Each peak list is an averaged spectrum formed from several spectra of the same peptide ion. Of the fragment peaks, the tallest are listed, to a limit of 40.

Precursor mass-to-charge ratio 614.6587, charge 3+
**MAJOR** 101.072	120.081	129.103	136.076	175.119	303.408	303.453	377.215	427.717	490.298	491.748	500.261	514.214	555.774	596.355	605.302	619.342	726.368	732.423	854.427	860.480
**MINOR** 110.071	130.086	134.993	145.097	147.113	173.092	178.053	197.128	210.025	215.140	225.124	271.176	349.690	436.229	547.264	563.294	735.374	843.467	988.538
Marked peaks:
619.34 y5
732.42 y6
175.12 y1
101.07 Imm-Q
726.37 b6
490.30 y4
555.77 b9++
854.43 b7
514.21 b4
427.72 b7++
860.48 y7
491.75 b8++
377.22 y3
988.54 y8
110.07 Imm-H
547.26 b9-NH3++
215.14 internal LT
843.47 y7-NH3
197.13 internal LT-H2O
Possible sequences:
  Q(-17.03)QHHVLQQQLELTTR, 99%
Modified residues: cyclisation to pyroglutamate on Q1 | Molecular formula: C79H128N26O25 | Calculated monoisotopic mass: 1840.9544 Da | Matched intensity: 60% | Bonds covered: 9 of 14 | Protein: Uncharacterized protein YfhG (yfhG, P0AD44)

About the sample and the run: The sample was taken from Escherichia coli. The method of fragmentation was HCD.